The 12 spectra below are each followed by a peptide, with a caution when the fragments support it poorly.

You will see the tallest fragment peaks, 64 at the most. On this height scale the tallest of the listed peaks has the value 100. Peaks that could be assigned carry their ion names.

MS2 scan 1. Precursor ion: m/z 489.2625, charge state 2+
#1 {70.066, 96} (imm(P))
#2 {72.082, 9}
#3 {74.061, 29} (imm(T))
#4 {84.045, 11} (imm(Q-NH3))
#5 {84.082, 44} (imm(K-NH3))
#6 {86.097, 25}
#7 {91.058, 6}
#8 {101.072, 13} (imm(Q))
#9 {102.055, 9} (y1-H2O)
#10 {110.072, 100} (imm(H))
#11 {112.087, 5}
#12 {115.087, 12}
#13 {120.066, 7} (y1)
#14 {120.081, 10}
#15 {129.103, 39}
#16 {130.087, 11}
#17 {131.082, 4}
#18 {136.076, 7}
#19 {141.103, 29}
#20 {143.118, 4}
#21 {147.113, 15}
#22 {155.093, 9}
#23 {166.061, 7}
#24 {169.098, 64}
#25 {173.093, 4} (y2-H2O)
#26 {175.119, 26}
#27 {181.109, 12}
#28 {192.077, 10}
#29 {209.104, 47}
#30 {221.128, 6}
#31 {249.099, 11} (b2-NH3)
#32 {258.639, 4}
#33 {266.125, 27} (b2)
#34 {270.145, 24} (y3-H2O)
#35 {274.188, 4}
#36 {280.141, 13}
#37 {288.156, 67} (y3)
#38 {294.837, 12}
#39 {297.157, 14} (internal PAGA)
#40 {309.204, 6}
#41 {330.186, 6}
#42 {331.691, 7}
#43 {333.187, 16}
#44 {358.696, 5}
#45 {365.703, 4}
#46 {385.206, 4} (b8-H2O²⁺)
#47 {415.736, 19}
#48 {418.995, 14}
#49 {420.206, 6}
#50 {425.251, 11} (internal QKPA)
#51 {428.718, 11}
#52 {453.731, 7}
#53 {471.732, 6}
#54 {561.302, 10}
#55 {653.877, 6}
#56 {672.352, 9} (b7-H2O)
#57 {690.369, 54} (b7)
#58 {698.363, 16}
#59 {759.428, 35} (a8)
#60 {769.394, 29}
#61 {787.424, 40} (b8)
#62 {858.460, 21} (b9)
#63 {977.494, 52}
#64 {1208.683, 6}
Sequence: HQKPAGAPAT - 0.45

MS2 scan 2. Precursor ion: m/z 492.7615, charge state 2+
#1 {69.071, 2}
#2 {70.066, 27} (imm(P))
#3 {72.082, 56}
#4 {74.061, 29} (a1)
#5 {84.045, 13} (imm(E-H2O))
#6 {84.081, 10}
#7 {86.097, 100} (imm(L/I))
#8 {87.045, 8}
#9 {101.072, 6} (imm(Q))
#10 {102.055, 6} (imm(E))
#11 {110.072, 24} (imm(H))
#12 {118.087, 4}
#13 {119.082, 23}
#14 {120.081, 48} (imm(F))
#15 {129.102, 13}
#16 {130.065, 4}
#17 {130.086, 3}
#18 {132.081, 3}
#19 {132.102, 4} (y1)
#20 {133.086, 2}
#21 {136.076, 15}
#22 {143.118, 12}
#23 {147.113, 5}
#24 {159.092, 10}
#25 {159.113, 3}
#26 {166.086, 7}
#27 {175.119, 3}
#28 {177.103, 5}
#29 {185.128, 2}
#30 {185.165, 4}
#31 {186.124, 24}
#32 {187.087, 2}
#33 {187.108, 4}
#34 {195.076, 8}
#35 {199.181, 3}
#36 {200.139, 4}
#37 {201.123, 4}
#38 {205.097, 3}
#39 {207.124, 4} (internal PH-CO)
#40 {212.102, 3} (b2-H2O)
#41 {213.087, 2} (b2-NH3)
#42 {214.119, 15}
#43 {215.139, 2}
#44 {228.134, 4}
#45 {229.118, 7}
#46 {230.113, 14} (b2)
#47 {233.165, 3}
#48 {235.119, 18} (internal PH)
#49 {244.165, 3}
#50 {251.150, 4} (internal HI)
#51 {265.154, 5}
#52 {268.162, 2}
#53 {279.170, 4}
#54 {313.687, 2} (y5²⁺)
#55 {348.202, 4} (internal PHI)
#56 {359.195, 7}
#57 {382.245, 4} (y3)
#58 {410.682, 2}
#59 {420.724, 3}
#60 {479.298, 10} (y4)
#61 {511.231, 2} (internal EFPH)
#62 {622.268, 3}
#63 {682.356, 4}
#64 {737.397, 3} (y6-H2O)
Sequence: TQEFPHIL - 0.70

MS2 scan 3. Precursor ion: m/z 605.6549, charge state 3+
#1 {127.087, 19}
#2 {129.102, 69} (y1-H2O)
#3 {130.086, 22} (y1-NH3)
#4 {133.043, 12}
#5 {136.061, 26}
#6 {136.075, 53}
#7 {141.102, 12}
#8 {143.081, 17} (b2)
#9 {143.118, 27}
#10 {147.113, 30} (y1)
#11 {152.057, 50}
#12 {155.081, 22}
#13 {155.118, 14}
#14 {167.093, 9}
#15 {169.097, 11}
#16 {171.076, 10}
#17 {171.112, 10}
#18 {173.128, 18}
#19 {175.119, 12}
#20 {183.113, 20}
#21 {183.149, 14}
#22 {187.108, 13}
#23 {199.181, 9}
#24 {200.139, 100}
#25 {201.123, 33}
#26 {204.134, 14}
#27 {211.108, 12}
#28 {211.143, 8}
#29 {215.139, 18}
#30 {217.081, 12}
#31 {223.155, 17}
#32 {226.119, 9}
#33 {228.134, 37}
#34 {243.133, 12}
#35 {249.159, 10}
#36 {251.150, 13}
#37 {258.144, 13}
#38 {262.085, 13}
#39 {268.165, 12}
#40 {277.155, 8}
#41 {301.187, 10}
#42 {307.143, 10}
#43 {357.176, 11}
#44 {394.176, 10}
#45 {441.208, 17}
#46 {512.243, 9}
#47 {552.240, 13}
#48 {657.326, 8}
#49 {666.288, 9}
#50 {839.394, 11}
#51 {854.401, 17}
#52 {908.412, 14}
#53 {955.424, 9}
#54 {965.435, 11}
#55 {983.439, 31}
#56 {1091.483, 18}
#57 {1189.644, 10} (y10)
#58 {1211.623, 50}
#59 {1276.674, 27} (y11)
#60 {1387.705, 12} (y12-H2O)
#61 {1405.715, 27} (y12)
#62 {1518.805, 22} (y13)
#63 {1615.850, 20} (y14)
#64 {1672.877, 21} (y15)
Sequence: AAGPLESSGKE[+57.0215]EITQLK - 0.15 / AAGPLESSGKEE[+57.0215]ITQLK - 0.15 / AAGPLESSGK[+57.0215]EEITQLK - 0.10

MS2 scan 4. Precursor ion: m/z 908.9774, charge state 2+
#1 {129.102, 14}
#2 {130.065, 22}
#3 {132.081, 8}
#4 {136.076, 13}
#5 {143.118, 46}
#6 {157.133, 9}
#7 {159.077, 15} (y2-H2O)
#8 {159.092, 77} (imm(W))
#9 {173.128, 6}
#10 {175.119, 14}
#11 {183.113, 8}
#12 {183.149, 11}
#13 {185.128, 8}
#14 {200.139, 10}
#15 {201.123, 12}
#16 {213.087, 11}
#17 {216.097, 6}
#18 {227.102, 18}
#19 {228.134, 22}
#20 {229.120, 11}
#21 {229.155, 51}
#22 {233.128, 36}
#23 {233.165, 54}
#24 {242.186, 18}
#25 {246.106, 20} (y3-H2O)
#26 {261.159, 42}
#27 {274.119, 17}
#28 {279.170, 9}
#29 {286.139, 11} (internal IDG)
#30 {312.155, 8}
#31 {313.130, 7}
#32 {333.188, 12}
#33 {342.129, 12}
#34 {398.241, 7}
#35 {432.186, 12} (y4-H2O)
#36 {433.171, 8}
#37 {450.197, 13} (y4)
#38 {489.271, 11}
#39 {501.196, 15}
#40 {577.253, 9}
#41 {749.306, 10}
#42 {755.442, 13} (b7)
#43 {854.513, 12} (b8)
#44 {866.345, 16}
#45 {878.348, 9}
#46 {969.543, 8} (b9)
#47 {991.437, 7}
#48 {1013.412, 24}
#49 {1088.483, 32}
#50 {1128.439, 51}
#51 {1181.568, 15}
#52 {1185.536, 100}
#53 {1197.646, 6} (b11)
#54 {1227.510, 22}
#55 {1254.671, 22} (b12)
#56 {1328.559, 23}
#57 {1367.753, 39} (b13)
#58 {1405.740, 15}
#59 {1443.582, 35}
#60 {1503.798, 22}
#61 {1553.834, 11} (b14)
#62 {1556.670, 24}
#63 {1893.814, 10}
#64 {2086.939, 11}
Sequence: KNALSQIVDIDGIWSGT - 0.99
Modifications: none | Monoisotopic mass: 1815.9367 Da

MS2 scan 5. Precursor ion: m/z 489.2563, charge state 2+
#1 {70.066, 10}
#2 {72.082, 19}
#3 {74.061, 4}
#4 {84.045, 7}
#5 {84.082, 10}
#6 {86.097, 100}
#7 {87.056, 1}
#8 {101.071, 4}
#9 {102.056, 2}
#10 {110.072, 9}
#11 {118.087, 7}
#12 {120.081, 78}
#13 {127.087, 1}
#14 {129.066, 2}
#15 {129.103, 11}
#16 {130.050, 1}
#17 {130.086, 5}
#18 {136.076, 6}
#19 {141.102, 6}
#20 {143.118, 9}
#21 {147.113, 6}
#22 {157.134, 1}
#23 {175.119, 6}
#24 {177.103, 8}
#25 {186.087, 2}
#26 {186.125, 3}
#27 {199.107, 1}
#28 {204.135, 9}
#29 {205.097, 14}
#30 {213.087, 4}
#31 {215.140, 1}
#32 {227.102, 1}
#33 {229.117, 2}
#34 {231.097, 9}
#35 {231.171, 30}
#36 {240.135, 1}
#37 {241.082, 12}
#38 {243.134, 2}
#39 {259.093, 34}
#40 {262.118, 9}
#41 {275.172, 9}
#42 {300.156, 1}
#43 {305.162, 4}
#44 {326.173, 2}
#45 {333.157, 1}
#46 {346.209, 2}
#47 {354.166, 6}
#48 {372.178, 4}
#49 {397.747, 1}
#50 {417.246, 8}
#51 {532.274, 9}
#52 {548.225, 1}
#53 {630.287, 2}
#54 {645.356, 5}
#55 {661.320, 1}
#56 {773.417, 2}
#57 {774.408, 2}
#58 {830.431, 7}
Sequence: not identified

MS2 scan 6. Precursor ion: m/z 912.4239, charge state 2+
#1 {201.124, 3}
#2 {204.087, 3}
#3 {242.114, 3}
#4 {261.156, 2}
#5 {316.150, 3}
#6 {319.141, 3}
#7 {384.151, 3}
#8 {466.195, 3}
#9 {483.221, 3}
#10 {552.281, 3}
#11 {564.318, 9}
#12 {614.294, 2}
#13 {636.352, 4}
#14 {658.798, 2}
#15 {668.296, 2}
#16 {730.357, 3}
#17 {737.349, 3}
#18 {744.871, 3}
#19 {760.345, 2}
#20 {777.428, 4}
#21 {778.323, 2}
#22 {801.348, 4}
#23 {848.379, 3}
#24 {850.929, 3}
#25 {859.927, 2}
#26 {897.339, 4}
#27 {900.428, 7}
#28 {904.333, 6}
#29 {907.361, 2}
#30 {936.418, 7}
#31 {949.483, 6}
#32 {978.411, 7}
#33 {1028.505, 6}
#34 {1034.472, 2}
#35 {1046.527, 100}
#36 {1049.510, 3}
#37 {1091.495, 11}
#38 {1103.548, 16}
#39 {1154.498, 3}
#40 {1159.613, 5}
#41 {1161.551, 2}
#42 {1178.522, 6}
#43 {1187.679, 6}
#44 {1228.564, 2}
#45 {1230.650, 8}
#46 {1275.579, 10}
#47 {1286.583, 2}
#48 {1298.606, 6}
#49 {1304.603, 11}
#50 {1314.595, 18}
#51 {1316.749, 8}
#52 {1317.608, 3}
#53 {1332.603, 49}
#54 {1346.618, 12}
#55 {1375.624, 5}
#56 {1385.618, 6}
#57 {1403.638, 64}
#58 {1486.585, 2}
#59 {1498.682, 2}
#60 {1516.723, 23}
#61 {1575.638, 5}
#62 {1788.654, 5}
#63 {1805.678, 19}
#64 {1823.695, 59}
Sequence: not identified

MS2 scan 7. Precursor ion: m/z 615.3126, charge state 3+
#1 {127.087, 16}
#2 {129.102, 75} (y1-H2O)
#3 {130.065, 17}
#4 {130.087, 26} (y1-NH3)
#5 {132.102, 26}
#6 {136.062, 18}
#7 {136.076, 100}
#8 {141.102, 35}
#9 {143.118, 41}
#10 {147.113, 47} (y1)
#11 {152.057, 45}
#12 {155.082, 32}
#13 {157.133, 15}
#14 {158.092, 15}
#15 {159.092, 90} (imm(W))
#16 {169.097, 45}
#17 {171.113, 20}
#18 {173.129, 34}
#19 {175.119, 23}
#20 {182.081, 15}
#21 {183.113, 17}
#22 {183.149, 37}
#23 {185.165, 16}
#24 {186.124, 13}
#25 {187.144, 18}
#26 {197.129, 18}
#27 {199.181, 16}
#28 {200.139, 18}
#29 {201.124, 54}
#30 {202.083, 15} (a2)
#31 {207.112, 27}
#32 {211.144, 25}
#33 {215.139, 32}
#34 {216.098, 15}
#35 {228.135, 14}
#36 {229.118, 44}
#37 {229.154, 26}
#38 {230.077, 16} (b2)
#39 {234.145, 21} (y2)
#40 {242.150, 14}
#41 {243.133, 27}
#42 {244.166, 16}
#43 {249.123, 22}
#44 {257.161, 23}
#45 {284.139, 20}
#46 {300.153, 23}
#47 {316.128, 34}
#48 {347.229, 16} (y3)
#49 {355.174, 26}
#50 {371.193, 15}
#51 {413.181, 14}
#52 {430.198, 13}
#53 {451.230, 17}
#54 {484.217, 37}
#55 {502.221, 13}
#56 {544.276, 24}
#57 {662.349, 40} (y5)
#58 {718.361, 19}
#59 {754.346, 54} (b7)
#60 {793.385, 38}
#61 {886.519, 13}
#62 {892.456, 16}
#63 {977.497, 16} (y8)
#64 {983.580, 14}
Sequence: [+57.0215]-GDARPAEIDSLWEISK - 0.35

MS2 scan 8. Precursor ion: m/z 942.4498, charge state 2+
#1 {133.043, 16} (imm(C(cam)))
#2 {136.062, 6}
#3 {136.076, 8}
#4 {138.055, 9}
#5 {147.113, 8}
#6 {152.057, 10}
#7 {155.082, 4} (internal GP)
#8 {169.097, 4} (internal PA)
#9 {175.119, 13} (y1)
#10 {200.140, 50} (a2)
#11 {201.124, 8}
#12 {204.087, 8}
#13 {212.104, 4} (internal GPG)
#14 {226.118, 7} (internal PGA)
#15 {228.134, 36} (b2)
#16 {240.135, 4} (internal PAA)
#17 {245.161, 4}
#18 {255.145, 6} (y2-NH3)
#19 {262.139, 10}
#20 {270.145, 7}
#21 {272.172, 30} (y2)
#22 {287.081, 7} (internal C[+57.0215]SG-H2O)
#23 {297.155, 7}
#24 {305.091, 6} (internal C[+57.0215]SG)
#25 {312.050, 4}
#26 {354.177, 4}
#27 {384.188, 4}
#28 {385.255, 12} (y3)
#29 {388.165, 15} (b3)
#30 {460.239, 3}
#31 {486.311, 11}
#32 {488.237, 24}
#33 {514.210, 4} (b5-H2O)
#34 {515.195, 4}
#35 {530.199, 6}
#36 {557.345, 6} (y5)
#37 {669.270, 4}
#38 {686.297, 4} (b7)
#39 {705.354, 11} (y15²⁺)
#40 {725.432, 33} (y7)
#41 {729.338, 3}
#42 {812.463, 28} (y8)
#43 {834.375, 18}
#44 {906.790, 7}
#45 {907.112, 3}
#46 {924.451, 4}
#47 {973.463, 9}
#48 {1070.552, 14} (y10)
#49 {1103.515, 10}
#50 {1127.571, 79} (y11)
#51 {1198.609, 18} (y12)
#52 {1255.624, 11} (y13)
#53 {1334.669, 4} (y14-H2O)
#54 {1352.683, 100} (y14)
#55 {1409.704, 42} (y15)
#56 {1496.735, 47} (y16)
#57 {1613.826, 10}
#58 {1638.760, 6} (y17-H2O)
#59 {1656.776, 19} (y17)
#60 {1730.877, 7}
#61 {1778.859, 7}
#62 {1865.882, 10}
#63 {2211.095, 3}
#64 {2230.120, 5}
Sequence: [+57.0215]-GLC[+57.0215]SGPGAGEESPAATLPR - 0.65

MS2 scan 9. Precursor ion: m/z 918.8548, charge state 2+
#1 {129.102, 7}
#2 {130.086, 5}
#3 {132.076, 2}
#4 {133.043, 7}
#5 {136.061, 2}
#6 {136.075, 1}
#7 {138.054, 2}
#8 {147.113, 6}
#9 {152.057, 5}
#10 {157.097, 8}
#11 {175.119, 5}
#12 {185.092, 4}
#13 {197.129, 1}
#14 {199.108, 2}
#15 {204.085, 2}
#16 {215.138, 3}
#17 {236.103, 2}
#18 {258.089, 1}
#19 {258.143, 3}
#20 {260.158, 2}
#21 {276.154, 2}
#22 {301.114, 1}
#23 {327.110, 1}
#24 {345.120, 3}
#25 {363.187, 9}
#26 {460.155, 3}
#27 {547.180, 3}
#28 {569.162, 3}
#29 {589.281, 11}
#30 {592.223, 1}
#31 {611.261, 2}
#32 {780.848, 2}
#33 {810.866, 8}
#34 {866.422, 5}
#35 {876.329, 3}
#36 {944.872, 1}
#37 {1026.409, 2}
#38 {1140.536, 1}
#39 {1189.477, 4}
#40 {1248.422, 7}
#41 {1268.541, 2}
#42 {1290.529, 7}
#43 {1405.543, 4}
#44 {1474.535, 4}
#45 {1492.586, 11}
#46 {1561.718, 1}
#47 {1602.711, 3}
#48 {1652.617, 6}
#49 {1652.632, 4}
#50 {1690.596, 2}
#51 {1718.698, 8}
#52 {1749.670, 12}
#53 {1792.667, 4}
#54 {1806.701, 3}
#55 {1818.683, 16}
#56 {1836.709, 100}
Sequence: unknown

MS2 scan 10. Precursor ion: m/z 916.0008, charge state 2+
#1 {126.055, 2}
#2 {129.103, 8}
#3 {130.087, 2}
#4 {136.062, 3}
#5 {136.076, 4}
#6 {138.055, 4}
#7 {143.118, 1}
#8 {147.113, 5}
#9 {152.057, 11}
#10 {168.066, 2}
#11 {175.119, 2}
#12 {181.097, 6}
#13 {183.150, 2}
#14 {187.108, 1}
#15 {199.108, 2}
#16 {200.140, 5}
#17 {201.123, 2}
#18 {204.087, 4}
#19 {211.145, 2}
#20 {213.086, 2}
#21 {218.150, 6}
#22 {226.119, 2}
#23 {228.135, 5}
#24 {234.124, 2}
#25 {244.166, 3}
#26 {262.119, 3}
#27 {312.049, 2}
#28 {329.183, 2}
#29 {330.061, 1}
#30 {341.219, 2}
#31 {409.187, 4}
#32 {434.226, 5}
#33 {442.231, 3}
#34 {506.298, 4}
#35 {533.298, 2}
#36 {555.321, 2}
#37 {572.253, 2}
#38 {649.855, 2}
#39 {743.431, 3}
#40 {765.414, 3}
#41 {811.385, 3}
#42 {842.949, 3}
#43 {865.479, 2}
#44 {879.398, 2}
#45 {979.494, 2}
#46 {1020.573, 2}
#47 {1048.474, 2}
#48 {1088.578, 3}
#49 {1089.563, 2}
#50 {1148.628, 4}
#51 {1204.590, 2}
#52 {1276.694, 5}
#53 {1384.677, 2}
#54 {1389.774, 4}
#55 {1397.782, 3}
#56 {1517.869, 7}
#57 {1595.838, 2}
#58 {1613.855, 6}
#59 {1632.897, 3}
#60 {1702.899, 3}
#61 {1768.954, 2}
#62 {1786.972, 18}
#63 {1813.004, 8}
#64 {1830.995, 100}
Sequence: no peptide assigned

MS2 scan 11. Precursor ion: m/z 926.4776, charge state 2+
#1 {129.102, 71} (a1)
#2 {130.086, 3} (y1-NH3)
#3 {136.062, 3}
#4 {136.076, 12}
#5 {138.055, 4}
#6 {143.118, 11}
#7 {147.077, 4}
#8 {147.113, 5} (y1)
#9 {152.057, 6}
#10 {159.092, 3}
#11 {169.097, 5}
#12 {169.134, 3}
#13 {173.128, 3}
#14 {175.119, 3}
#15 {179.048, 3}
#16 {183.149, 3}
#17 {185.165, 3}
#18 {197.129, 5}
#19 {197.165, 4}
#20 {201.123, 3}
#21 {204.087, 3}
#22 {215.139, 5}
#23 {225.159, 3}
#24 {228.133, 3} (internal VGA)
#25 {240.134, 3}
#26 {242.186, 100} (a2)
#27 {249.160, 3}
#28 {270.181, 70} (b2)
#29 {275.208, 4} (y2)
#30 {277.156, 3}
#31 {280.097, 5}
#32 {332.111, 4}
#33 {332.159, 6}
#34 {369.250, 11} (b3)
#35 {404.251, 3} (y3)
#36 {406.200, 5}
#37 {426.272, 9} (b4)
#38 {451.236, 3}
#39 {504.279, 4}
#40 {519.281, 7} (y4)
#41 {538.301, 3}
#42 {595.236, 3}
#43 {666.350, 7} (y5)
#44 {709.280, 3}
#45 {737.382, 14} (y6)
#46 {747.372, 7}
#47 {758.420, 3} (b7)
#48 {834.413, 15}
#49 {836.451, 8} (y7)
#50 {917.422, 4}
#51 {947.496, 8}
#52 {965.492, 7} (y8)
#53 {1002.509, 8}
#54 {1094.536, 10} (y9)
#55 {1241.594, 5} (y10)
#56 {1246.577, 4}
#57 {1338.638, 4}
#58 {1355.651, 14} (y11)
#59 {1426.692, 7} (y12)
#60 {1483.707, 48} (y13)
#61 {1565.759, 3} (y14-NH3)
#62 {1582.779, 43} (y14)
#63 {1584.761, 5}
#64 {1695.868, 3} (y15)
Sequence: [+57.0215]-VLVGANFEEVAFDEKK - 0.85
Modifications: carbamidomethylation on the N-terminus | Monoisotopic mass: 1850.9414 Da

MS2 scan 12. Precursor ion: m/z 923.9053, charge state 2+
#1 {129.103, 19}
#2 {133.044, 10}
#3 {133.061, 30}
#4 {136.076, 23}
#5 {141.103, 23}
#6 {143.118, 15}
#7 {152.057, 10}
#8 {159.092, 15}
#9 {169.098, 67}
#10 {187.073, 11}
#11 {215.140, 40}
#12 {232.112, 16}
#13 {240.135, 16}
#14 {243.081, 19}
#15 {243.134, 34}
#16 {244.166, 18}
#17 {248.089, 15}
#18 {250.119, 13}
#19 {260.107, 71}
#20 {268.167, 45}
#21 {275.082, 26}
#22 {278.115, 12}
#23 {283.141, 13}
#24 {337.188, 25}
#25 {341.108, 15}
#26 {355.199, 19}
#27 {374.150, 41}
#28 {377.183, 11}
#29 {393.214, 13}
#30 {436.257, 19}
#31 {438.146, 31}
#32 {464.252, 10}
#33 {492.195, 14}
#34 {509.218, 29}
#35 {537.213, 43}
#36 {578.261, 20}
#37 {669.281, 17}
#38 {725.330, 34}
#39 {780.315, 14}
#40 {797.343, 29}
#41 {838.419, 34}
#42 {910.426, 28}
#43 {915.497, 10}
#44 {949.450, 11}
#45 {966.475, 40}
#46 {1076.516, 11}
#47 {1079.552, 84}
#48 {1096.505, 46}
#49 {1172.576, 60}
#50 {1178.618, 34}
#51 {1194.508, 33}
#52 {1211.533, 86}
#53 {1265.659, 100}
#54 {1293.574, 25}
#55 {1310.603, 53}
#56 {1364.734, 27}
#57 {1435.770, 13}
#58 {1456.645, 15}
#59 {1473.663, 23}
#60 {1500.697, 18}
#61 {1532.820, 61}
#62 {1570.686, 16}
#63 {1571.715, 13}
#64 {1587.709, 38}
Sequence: no reliable match

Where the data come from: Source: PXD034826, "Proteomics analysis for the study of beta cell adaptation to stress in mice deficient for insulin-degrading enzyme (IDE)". Biological source: Mus musculus. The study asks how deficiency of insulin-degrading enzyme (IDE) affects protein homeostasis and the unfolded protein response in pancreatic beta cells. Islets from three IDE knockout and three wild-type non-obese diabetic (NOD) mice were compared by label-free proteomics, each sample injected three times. Proteins were proteolysed with trypsin. Spectrometer: timsTOF. Fragment peaks have been charge-reduced to 1+ wherever their charge could be determined.